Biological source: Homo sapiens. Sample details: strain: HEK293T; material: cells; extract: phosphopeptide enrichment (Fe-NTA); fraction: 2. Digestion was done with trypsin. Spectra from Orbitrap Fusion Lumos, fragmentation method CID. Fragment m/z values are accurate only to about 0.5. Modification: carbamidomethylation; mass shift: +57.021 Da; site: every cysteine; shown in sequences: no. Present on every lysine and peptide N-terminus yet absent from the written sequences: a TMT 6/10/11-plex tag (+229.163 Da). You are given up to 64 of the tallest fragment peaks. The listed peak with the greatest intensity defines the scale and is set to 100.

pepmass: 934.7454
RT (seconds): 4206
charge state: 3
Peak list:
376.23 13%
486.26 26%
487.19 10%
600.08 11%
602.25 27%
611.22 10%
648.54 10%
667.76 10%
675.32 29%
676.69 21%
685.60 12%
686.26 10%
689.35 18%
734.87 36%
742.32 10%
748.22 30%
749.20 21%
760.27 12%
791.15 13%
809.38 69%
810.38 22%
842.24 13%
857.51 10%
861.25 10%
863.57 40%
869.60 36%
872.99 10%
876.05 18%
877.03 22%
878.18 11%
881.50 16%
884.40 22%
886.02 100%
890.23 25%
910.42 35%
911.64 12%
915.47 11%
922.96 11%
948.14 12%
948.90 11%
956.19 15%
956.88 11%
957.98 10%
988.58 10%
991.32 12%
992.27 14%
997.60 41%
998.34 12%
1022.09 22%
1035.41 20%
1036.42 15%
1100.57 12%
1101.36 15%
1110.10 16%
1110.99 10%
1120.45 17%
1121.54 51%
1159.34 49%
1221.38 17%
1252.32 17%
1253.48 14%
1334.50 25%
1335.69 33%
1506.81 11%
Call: QQPPEPEWIGDGES[+79.9663]TS[+79.9663]PSDK
Posterior probability: 0.65
Alternative assignments: QQPPEPEWIGDGEST[+79.9663]S[+79.9663]PSDK (confidence 0.30)
The doubt is over which residue is modified.
Protein's organism: Homo sapiens; Observed mass: 2801.214 Da
Fragment matches for the first candidate: 376.23 -> y1 | 486.26 -> b2 | 487.19 -> b2 M+1 | 675.32 -> y4 | 734.87 -> y11^2 | 742.32 -> y12-H3PO4^2 | 791.15 -> y12^2 | 809.38 -> b5 | 810.38 -> b5 M+1 | 842.24 -> y5 | 881.50 -> b14-H3PO4^2 | 884.40 -> y13^2 | 997.60 -> y15^2 | 1035.41 -> b7 | 1036.42 -> b7 M+1 | 1159.34 -> y18^2 | 1221.38 -> y8-H2O | 1334.50 -> b9 | 1506.81 -> b11